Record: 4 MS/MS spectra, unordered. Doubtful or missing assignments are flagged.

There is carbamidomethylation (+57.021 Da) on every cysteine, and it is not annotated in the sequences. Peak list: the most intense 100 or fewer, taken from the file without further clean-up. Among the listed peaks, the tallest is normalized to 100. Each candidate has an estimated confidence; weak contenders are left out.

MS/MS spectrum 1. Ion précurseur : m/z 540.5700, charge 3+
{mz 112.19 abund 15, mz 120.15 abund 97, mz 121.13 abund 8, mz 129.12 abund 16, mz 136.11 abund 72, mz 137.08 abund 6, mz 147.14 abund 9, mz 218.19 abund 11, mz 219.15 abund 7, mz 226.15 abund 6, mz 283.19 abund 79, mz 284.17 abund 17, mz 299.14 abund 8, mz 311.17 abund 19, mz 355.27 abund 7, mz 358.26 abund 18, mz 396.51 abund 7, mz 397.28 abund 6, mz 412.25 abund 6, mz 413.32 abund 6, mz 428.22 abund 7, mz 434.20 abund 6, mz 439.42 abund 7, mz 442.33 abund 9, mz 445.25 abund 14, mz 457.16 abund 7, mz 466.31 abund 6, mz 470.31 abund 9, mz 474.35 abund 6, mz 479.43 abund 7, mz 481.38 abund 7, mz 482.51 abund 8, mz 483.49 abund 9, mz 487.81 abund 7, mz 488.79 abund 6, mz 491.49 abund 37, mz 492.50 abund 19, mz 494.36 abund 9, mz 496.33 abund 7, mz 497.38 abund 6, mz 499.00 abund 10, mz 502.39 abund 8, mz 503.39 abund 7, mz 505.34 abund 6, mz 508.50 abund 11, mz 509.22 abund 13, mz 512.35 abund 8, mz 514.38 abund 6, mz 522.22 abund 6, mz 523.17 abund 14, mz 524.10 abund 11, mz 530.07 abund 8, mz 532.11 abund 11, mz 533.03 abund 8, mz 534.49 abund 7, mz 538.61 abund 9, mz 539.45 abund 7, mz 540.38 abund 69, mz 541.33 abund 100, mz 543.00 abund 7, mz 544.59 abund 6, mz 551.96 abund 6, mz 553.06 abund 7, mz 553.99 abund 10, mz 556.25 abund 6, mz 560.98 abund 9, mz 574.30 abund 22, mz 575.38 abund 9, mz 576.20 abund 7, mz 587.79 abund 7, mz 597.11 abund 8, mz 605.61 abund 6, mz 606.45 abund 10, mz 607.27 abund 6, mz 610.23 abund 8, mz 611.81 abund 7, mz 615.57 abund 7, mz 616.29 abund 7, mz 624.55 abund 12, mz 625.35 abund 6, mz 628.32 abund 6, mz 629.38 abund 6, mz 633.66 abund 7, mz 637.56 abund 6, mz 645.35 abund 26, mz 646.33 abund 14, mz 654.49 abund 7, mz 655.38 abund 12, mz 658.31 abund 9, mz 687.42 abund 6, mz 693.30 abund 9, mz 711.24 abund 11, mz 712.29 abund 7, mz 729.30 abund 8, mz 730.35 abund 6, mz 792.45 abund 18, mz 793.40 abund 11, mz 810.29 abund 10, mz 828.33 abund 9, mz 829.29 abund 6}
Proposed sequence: KDS(+79.97)GSSSVFAESPGGK - 0.50; else KDSGS(+79.97)SSVFAESPGGK - 0.35; else KDSGSS(+79.97)SVFAESPGGK - 0.10
These differ only in where the modification sits.
Annotation under the best match: imm(F) at 120.15, y1-H2O at 129.12, y1 at 147.14, b2-H2O at 226.15, y4 at 358.26, y5-NH3 at 428.22, b9-H3PO4++ at 439.42, y5 at 445.25, b5-H3PO4 at 457.16, y6-H2O at 556.25, y6 at 574.30, y6 iso1 at 575.38, y7-NH3 at 628.32, y7 at 645.35, y7 iso1 at 646.33, b7-H2O at 711.24, b7 at 729.30, y8 at 792.45, y8 iso1 at 793.40, b8-H2O at 810.29, b8 at 828.33, b8 iso1 at 829.29

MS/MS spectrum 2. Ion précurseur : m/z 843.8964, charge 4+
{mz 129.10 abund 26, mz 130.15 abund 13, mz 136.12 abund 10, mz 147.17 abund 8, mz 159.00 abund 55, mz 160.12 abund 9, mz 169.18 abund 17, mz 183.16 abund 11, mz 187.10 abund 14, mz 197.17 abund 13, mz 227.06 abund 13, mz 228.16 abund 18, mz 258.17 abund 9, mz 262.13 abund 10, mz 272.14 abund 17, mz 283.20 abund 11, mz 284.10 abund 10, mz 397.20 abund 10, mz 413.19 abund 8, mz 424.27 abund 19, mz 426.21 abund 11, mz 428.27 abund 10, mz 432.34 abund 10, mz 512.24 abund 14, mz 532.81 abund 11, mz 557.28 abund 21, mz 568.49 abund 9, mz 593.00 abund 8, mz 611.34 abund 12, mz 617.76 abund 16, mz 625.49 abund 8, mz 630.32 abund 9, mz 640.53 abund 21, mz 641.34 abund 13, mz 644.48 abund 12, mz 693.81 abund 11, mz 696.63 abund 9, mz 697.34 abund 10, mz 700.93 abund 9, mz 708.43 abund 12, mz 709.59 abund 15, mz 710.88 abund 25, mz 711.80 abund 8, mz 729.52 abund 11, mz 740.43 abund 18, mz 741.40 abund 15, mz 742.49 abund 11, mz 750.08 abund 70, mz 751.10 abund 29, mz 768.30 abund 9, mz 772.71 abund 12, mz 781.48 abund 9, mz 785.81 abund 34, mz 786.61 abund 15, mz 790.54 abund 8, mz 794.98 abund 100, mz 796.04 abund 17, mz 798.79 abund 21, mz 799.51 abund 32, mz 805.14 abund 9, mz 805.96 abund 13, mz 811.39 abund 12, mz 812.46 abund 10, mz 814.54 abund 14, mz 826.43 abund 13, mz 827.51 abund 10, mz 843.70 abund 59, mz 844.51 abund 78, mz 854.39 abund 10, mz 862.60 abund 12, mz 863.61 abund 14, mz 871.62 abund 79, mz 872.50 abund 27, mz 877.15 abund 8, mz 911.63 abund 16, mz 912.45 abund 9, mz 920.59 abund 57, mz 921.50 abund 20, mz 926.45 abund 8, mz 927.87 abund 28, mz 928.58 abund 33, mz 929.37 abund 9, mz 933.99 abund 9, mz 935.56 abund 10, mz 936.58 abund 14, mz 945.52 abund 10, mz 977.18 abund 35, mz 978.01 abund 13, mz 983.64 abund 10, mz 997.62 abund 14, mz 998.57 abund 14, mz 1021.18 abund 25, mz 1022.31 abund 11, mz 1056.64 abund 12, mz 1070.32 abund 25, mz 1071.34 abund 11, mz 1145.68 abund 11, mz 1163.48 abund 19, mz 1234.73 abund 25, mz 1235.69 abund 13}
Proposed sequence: KVPVPEGLDLDAWINEPLSDS(+79.97)ESEDERPR - 0.40; else KVPVPEGLDLDAWINEPLSDSES(+79.97)EDERPR - 0.30; else KVPVPEGLDLDAWINEPLS(+79.97)DSESEDERPR - 0.25
These differ only in where the modification sits.
Annotation under the best match: imm(W) at 159.00, b2 at 228.16, y2 at 272.14, b4 at 424.27, y3 at 428.27, y4 at 557.28, b13++ at 710.88, y13-H3PO4++ or y12++ at 750.08, y14++ at 863.61, y15-H3PO4++ at 871.62, y15++ at 920.59, b9 at 935.56, y16++ at 977.18, b11 or y19++ at 1163.48, b12 at 1234.73, b12 iso1 at 1235.69

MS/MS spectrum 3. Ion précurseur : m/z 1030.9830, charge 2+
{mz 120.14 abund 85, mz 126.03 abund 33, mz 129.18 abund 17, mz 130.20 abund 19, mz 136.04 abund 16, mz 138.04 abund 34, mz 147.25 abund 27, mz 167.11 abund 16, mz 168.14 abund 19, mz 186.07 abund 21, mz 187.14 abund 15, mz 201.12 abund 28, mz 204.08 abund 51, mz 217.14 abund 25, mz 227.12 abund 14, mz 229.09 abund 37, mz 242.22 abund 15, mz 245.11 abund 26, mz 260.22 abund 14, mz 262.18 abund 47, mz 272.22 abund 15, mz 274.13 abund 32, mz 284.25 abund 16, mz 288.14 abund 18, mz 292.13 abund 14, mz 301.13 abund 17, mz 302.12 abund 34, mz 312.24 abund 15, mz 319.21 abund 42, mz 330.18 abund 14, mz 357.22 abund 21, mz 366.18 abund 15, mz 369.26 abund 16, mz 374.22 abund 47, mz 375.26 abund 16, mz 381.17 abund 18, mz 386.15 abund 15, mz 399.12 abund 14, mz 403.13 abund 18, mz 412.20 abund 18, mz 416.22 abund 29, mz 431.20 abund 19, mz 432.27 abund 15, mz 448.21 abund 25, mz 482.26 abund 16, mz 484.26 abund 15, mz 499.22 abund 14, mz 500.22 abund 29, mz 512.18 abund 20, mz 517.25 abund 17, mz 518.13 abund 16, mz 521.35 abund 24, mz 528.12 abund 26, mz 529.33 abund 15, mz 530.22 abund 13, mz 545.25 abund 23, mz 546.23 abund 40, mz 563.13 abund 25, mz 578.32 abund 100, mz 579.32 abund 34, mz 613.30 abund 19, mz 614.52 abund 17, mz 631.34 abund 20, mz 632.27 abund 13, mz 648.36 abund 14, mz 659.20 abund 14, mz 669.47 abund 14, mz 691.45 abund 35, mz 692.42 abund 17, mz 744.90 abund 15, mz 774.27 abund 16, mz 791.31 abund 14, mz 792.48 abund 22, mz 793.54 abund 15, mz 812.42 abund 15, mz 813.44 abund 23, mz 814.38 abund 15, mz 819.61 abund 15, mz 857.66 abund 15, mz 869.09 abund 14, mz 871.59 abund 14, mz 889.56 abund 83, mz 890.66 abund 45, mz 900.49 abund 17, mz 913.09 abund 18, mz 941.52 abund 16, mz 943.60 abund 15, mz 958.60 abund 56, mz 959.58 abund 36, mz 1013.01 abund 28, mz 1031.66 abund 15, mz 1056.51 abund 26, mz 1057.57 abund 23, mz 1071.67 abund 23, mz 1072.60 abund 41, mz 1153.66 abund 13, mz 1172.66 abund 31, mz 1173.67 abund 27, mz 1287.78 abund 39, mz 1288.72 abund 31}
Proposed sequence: FNGEDIDTIS(+79.97)PTLGFNIK - 0.98
Annotation: y1-H2O at 129.18, y1 at 147.25, y2-H2O at 242.22, b2-NH3 at 245.11, y2 at 260.22, b2 at 262.18, b3-H2O at 301.13, b3-NH3 at 302.12, b3 at 319.21, y3-NH3 at 357.22, y3 at 374.22, y3 iso1 at 375.26, b4-NH3 at 431.20, b4 at 448.21, y4 at 521.35, b5-H2O at 545.25, b5-NH3 at 546.23, b5 at 563.13, y5 at 578.32, y5 iso1 at 579.32, a6 at 648.36, y6 at 691.45, y6 iso1 at 692.42, b7-NH3 at 774.27, b7 at 791.31, y7 at 792.48, y8 at 889.56, y8 iso1 at 890.66, y16++ at 900.49, y9-H3PO4 at 958.60, y9-H3PO4 iso1 at 959.58, y9 at 1056.51, y10-H3PO4 at 1071.67, y11-H3PO4 at 1172.66, y11-H3PO4 iso1 at 1173.67, y12-H3PO4 at 1287.78, y12-H3PO4 iso1 at 1288.72

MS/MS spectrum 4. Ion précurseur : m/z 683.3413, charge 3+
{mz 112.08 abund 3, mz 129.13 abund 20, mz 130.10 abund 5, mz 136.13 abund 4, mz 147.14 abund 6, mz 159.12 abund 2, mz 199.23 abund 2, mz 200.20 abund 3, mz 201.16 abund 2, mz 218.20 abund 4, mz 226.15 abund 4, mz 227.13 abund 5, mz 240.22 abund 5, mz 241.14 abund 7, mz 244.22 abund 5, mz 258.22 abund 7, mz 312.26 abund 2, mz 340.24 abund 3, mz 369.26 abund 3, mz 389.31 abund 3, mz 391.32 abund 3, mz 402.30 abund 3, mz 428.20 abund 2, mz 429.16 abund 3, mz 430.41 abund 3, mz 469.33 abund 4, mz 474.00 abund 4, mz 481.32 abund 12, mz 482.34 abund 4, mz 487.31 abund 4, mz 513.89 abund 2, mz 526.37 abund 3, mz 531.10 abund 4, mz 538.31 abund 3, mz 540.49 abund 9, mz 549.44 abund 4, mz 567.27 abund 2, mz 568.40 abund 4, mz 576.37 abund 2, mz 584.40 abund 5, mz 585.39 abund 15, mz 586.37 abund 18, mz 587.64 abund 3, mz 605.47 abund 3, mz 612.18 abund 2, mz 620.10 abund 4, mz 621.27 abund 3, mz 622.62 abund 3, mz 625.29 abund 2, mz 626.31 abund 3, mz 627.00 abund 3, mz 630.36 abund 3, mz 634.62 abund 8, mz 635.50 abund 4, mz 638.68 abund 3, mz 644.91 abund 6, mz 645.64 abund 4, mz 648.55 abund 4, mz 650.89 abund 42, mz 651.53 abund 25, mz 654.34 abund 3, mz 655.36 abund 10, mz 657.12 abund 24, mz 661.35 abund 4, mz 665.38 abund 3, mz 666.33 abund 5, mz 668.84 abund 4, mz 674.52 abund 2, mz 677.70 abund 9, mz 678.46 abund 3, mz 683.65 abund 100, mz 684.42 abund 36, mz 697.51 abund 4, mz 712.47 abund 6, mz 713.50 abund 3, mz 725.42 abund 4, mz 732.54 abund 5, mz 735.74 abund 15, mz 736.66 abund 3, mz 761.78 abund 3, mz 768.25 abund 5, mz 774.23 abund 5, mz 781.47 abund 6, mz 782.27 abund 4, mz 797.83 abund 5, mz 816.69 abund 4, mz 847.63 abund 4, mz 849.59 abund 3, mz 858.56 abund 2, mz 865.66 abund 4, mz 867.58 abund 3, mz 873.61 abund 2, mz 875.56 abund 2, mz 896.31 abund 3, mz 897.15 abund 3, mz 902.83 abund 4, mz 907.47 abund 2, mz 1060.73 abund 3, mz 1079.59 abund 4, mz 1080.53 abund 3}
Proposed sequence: TRPGS(+79.97)PQALGGPHGPAPATAK - 0.60; else T(+79.97)RPGSPQALGGPHGPAPATAK - 0.40
These differ only in where the modification sits.
Annotation under the best match: y1-H2O at 129.13, y1 at 147.14, y2-H2O at 200.20, y2 at 218.20, b2-H2O at 240.22, y5++ at 244.22, b2 at 258.22, b8-H3PO4++ at 389.31, y5-H2O at 469.33, y10++ at 474.00, b5-H3PO4 at 481.32, b5-H3PO4 iso1 at 482.34, y5 at 487.31, y12++ at 531.10, y6-H2O or y17-H2O+++ at 540.49, y13++ at 587.64, b13-H3PO4++ at 620.10, b14-H3PO4++ at 648.55, precursor-H3PO4+++ at 650.89, y7 at 655.36, b13++ at 668.84, precursor-H2O+++ at 677.70, b14++ at 697.51, y8 at 712.47, y8 iso1 at 713.50, b16-H3PO4++ at 732.54, y16++ at 735.74, b18-H3PO4++ at 816.69, y18++ at 847.63, y9 at 849.59, b18++ at 865.66, b8 at 875.56, b20-H3PO4++ at 902.83, y12 at 1060.73

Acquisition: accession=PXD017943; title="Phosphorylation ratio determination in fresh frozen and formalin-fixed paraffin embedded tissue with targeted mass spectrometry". Organism(s): Homo sapiens. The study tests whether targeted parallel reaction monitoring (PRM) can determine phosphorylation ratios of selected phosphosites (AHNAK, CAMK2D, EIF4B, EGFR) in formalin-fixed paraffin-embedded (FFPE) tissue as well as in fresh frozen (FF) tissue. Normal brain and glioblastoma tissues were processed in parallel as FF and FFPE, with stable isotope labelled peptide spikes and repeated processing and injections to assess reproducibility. Spectra were acquired on Orbitrap Fusion Lumos. Fragment masses are of low resolution, good to about 0.5 m/z.